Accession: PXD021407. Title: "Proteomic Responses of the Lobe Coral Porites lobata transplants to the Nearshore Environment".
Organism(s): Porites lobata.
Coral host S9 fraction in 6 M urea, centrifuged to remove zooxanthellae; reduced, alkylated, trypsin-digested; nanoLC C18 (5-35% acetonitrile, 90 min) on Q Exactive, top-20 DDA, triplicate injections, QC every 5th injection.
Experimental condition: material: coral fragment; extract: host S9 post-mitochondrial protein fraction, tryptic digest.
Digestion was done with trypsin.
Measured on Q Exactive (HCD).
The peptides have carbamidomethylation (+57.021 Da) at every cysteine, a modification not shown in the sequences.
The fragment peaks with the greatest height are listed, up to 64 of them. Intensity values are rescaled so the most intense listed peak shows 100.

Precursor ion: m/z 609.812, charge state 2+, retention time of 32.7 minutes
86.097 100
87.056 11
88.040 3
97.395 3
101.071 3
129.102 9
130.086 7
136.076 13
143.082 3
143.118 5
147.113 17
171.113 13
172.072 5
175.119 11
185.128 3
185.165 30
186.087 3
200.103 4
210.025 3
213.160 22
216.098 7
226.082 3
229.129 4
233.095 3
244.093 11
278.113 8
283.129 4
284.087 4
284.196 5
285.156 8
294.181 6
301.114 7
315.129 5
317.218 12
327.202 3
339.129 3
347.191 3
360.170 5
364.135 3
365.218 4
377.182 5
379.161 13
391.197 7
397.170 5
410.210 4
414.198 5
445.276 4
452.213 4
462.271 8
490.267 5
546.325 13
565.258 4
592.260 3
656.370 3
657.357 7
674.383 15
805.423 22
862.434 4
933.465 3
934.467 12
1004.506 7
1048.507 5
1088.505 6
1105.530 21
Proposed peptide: IGNEMQTQGIK, 99%
Formula: C50H87N15O18S | Calculated monoisotopic mass: 1217.6074 Da | Bond coverage: 9 of 10 | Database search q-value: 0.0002 | Protein match: Thioredoxin-disulfide reductase (PLOB_00001732, A0ABN8Q396) | Position in protein: 330-340 | Observed mass: 1217.609 Da
Assigned peaks: imm(L/I) at 86.10 | imm(N) at 87.06 | imm(Q) at 101.07 | y1-H2O at 129.10 | y1-NH3 at 130.09 | a2 at 143.12 | y1 at 147.11 | b2 at 171.11 | internal GN at 172.07 | internal QG at 186.09 | internal NE-CO at 216.10 | internal NE-H2O at 226.08 | internal NE at 244.09 | b3 at 285.16 | internal GNE at 301.11 | y3 at 317.22 | b4-NH3 at 397.17 | b4 at 414.20 | y4 at 445.28 | y5 at 546.33 | y6-H2O at 656.37 | y6-NH3 at 657.36 | y6 at 674.38 | y7 at 805.42 | y8 at 934.47 | y9 at 1048.51 | y10-NH3 at 1088.51 | y10 at 1105.53